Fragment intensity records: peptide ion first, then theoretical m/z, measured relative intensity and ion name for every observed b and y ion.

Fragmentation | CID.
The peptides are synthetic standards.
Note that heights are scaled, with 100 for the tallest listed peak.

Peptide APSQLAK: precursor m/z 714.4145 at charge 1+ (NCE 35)
[218.150, 2] [y2]|[256.129, 3] [b3]|[331.234, 16] [y3]|
[384.188, 28] [b4]|[459.293, 33] [y4]|[497.272, 80] [b5]|
[546.325, 100] [y5]|[568.309, 85] [b6]|[643.377, 18] [y6]

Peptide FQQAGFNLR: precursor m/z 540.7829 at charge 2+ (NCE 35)
[175.119, 4] [y1]|[276.134, 34] [b2]|[288.203, 4] [y2]|
[339.190, 1] [y6^2]|[402.246, 9] [y3]|[403.219, 7] [y7^2]|
[404.193, 15] [b3]|[467.249, 12] [y8^2]|[475.230, 14] [b4]|
[532.251, 48] [b5]|[549.314, 6] [y4]|[606.336, 36] [y5]|
[677.373, 40] [y6]|[679.320, 5] [b6]|[793.363, 2] [b7]|
[805.432, 100] [y7]|[906.447, 3] [b8]|[933.490, 2] [y8]

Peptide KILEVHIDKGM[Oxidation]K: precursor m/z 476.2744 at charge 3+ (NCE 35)
[242.186, 1] [b2]|[292.194, 2] [b5^2]|[351.170, 3] [y3]|
[354.191, 4] [y6^2]|[360.724, 6] [b6^2]|[417.266, 3] [b7^2]|
[422.721, 7] [y7^2]|[479.265, 3] [y4]|[484.313, 5] [b4]|
[536.776, 3] [y9^2]|[538.827, 2] [b9^2]|[567.338, 4] [b10^2]|
[593.318, 59] [y10^2]|[594.292, 13] [y5]|[640.855, 30] [b11^2]|
[649.860, 100] [y11^2]|[707.376, 13] [y6]|[720.440, 4] [b6]|
[844.435, 2] [y7]

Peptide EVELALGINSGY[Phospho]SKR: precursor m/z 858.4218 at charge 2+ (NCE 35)
[358.161, 4] [b3]|[390.246, 5] [y3]|[446.190, 1] [y7^2]|
[471.245, 3] [b4]|[531.242, 4] [y9^2]|[542.282, 12] [b5]|
[587.784, 11] [y10^2]|[623.303, 15] [y11^2]|[633.276, 5] [y4]|
[655.366, 7] [b6]|[679.845, 25] [y12^2]|[690.297, 14] [y5]|
[712.388, 11] [b7]|[744.366, 12] [y13^2]|[777.329, 23] [y6]|
[793.901, 12] [y14^2]|[825.472, 11] [b8]|[891.372, 58] [y7]|
[939.515, 1] [b9]|[1004.456, 20] [y8]|[1026.547, 3] [b10]|
[1061.478, 100] [y9]|[1174.562, 39] [y10]|[1245.599, 21] [y11]|
[1326.598, 1] [b12]|[1358.683, 3] [y12]|[1541.725, 1] [b14]

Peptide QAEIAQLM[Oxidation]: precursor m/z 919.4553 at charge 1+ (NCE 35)
[279.137, 8] [y2]|[329.146, 3] [b3]|[407.196, 19] [y3]|
[442.230, 5] [b4]|[478.233, 32] [y4]|[513.267, 15] [b5]|
[591.317, 19] [y5]|[641.325, 54] [b6]|[720.360, 15] [y6]|
[754.409, 100] [b7]|[791.397, 7] [y7]

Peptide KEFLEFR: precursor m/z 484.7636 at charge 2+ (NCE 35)
[175.119, 3] [y1]|[258.145, 7] [b2]|[322.187, 84] [y2]|
[405.213, 6] [b3]|[420.716, 3] [y6^2]|[451.230, 14] [y3]|
[518.297, 3] [b4]|[564.314, 19] [y4]|[647.340, 29] [b5]|
[711.382, 96] [y5]|[794.408, 3] [b6]|[840.425, 100] [y6]

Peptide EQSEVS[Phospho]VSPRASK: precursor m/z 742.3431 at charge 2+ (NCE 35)
[234.145, 8] [y2]|[258.108, 7] [b2]|[305.182, 13] [y3]|
[345.140, 1] [b3]|[456.221, 40] [y8^2]|[461.283, 1] [y4]|
[474.183, 9] [b4]|[505.755, 9] [y9^2]|[558.336, 90] [y5]|
[570.276, 5] [y10^2]|[573.251, 15] [b5]|[590.256, 2] [b10^2]|
[613.792, 46] [y11^2]|[625.774, 9] [b11^2]|[645.368, 20] [y6]|
[669.290, 12] [b12^2]|[677.822, 3] [y12^2]|[911.435, 100] [y8]|
[926.350, 3] [b8]|[1010.503, 35] [y9]|[1139.546, 6] [y10]|
[1179.504, 4] [b10]|[1226.578, 16] [y11]|[1250.541, 6] [b11]|
[1337.573, 8] [b12]

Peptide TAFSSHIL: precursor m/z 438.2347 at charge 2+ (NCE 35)
[173.092, 33] [b2]|[320.160, 10] [b3]|[352.192, 23] [y6^2]|
[372.687, 5] [b7^2]|[382.245, 2] [y3]|[407.193, 4] [b4]|
[469.277, 6] [y4]|[556.309, 25] [y5]|[631.283, 2] [b6]|
[703.377, 100] [y6]|[744.367, 4] [b7]|[774.414, 1] [y7]

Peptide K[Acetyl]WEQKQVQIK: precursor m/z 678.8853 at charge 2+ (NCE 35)
[260.197, 31] [y2]|[357.192, 37] [b2]|[371.698, 22] [b5^2]|
[388.255, 9] [y3]|[435.727, 6] [b6^2]|[485.261, 13] [b7^2]|
[486.235, 25] [b3]|[487.324, 20] [y4]|[500.793, 5] [y8^2]|
[549.291, 24] [b8^2]|[593.833, 100] [y9^2]|[605.833, 18] [b9^2]|
[614.293, 30] [b4]|[615.382, 29] [y5]|[742.388, 16] [b5]|
[743.477, 28] [y6]|[870.447, 21] [b6]|[871.536, 34] [y7]|
[969.515, 33] [b7]|[1000.579, 65] [y8]|[1097.574, 52] [b8]|
[1186.658, 8] [y9]|[1210.658, 36] [b9]

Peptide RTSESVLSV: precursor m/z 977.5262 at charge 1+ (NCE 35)
[345.188, 7] [b3]|[474.231, 67] [b4]|[504.303, 4] [y5]|
[561.263, 11] [b5]|[633.345, 2] [y6]|[660.331, 16] [b6]|
[773.415, 33] [b7]|[821.425, 1] [y8]|[860.447, 100] [b8]

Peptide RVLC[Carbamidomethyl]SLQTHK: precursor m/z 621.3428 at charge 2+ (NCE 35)
[284.172, 12] [y2]|[369.261, 12] [b3]|[385.219, 18] [y3]|
[479.761, 12] [b8^2]|[493.758, 6] [y8^2]|[513.278, 12] [y4]|
[529.292, 12] [b4]|[543.292, 6] [y9^2]|[548.290, 100] [b9^2]|
[729.408, 29] [b6]|[857.466, 76] [b7]|[958.514, 100] [b8]|
[1085.577, 6] [y9]|[1095.573, 53] [b9]